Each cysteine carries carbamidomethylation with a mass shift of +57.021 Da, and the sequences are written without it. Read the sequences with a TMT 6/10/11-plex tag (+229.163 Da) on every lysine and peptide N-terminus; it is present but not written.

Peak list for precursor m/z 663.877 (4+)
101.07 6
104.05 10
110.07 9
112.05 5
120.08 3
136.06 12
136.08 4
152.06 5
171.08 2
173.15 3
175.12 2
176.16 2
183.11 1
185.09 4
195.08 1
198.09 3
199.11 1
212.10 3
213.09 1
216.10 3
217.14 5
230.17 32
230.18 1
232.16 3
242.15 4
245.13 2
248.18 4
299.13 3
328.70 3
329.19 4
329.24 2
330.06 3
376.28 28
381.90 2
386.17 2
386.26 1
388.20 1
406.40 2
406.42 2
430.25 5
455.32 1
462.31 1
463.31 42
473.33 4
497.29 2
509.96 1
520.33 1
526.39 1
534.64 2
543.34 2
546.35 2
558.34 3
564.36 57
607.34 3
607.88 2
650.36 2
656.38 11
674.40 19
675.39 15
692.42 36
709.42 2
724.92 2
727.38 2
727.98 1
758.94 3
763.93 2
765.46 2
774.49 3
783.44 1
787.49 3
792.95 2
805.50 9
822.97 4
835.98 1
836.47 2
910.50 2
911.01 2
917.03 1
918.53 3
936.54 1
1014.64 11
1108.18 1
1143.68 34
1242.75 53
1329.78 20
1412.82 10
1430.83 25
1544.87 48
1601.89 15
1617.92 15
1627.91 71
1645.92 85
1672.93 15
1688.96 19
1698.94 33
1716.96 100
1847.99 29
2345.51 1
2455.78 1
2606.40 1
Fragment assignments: 1716.96 -> b12; 1645.92 -> b11; 1627.91 -> b11-H2O; 564.36 -> y3; 1242.75 -> b7; 1544.87 -> b10; 463.31 -> y2; 692.42 -> y4; 1143.68 -> b6; 1698.94 -> b12-H2O; 230.17 -> whole tag; 1847.99 -> b13; 376.28 -> y1; 1430.83 -> b9; 1329.78 -> b8; 1688.96 -> a12; 674.40 -> y4-H2O; 675.39 -> y4-NH3; 1617.92 -> a11; 1014.64 -> b5; 656.38 -> b8-H2O^2+; 1412.82 -> b9-H2O; 104.05 -> imm. M; 805.50 -> y5; 101.07 -> imm. Q; 430.25 -> b2; 217.14 -> internal MI-CO; 242.15 -> internal IQ; 918.53 -> y6-H2O; 216.10 -> internal TN; 232.16 -> y2^2+; 198.09 -> internal TN-H2O; 787.49 -> y5-H2O; 763.93 -> b10-H2O^2+; 546.35 -> y3-H2O; 543.34 -> b3; 245.13 -> internal MI; 936.54 -> y6
Best candidate: AELNKEVSTNTAMIQTSK
Estimated confidence: confident, 99%
Elemental formula: C105[13C]12H201N26[15N]3O37S
Theoretical neutral mass: 2651.4773 Da
Bond coverage: 15 of 17
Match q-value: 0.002
Precursor neutral mass: 2651.479 Da
Specificity: one end was not made by the enzyme
Order not shown by the fragments: A1-E2, N4-K5

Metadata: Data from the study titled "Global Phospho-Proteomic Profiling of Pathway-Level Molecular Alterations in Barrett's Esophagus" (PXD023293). Taxon: Homo sapiens. Sample conditions: material: esophageal biopsy; multiplexed: Barrett's esophagus, paired adjacent normal and non-Barrett's control biopsies. Cleavage enzyme: trypsin. The instrument was Q Exactive HF-X. Charge deconvolution was applied to those fragments whose charge was readable.